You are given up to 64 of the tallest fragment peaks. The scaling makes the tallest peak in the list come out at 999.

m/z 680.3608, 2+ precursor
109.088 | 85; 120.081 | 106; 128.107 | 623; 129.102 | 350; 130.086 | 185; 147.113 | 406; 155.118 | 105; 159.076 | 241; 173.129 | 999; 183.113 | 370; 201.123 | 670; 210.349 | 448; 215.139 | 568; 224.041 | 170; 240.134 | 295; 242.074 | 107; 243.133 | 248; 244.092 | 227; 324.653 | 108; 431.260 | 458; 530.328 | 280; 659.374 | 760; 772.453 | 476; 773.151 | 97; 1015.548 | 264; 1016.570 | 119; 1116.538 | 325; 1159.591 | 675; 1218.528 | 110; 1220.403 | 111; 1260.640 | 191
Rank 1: VTGSDQIEVNGLK 0.99
PTMs: none | Elemental formula: C57H98N16O22 | Calculated mass: 1358.7042 Da | Precursor mass error: +2.1 ppm | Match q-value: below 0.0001 | Organism: Bacillus subtilis | Observed mass: 1358.707 Da | Order taken from the database: G3-S4, D5-Q6, N10-L12
Identified fragments: 173.129: a2 | 659.374: y6 | 1159.591: y11 | 201.123: b2 | 215.139: int. IE-CO | 772.453: y7 | 431.260: y4 | 147.113: y1 | 183.113: b2-H2O | 129.102: y1-H2O | 240.134: b3-H2O | 530.328: y5 | 1015.548: y9 | 243.133: int. IE | 159.076: int. TG | 244.092: int. DQ | 1260.640: y12 | 130.086: y1-NH3

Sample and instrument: The material is from Bacillus subtilis subsp. subtilis str. 168. The digest was prepared with trypsin. Spectra from Q Exactive.